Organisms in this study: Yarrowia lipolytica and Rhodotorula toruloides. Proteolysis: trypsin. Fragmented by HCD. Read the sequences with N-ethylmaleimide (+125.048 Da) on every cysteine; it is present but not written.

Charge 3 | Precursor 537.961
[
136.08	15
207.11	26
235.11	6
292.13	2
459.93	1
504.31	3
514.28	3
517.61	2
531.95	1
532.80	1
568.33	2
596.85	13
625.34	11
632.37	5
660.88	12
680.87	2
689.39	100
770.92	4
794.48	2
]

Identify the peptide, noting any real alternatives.
AYGGAGQGRPVTPPRK
Confidence: 99%
Runners-up: nothing close

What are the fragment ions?
689.39 y14++; 207.11 a2; 136.08 imm(Y); 596.85 y11++; 660.88 y13++; 235.11 b2; 632.37 y12++; 770.92 y15++; 514.28 y15+++; 504.31 y9++; 680.87 y14-NH3++; 568.33 y10++; 794.48 y7; 292.13 b3; 531.95 precursor-H2O+++; 459.93 y14+++